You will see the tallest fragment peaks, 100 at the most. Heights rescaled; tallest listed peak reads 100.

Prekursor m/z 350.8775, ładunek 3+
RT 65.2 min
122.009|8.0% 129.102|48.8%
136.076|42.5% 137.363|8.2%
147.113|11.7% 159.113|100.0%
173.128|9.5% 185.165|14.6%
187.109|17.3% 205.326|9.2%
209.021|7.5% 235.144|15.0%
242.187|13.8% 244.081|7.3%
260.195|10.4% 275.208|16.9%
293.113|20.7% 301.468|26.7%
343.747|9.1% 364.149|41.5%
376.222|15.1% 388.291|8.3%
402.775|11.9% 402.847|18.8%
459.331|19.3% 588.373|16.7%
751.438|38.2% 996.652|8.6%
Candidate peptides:
1. LSVYEALKK | firm
Modifications: none; Chemical formula: C49H83N11O14; Precursor mass error: -1.4 ppm; Explained intensity: 47%; Neutral mass: 1049.611 Da
Peak annotations:
129.102 y1-H2O
136.076 immonium Y
147.113 y1
173.128 a2
275.208 y2
364.149 int(YEA)
376.222 y6 2+
388.291 y3
459.331 y4
588.373 y5
751.438 y6

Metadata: Sampled organism(s): Sus scrofa domesticus. The digest was prepared with trypsin. Precursors were fragmented using HCD; instrument: Q Exactive HF.